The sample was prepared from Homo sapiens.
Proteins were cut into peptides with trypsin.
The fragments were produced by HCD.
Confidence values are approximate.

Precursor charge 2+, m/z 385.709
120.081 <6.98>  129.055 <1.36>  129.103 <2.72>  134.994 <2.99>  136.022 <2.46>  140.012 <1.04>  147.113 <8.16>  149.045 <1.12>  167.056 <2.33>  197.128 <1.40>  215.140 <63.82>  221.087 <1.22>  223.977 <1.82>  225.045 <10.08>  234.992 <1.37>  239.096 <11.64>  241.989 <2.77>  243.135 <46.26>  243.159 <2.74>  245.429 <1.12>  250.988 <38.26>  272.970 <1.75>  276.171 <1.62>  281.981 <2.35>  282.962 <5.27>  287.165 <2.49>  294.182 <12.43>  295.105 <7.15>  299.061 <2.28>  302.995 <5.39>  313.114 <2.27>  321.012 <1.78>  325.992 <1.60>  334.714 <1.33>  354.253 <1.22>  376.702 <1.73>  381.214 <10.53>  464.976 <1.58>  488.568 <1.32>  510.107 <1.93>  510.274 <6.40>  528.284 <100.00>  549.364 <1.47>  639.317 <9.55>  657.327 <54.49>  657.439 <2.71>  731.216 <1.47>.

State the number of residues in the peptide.
6 residues in total.

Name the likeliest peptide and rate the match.
LQ[Deamidated]FSFK 85% or IQ[Deamidated]FSFK 15%

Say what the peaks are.
120.081 imm F, 129.103 y1-H2O, 147.113 y1, 215.140 a2, 243.135 b2, 276.171 y2-H2O, 294.182 y2, 376.702 prec-H2O²⁺, 381.214 y3, 510.274 y4-H2O, 528.284 y4, 639.317 y5-H2O, 657.327 y5

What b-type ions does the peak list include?
b2.

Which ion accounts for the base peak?
The peak at m/z 528.284 is y4: the last 4 residues (FSFK), charge 1+.

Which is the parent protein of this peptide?
cAMP-dependent protein kinase catalytic subunit gamma (PRKACG, P22612), residues 107 to 112 (not unique: other genes encoding it, 1).

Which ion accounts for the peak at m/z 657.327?
m/z 657.327 is y5: the last 5 residues (QFSFK), charge 1+.